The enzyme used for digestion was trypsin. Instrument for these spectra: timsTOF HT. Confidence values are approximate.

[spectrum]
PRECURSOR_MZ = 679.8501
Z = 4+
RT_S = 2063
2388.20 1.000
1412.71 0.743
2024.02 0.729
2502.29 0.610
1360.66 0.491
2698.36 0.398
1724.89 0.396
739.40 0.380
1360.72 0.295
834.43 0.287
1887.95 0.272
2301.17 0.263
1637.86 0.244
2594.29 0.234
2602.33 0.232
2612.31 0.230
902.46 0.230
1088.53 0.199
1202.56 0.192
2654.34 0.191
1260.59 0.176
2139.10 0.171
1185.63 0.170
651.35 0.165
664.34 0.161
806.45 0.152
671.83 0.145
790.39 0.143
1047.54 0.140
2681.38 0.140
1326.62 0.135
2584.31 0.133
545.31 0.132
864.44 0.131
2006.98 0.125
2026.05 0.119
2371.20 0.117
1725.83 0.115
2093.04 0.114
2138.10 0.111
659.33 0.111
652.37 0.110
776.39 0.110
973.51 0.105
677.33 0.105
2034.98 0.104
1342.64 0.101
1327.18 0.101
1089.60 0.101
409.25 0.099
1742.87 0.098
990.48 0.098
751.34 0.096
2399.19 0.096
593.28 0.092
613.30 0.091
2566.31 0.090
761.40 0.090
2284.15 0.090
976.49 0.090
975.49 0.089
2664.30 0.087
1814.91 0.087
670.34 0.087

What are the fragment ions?
y3: 409.25
y10-NH3++: 593.28
y5: 652.37
y6: 739.40
y21+++: 834.43
y7: 902.46
y8: 973.51
y9: 1088.53
y10: 1202.56
y12: 1412.71
y14: 1637.86
y15: 1724.89
b16: 1814.91
y16: 1887.95
y18: 2138.10
y18 13C: 2139.10
y19-NH3: 2284.15
y19: 2301.17
y20: 2388.20
y22-H2O: 2584.31
y22: 2602.33

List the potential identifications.
#1 NTLSYLHYSPKPINDAYSKDVYK (prob. 99%)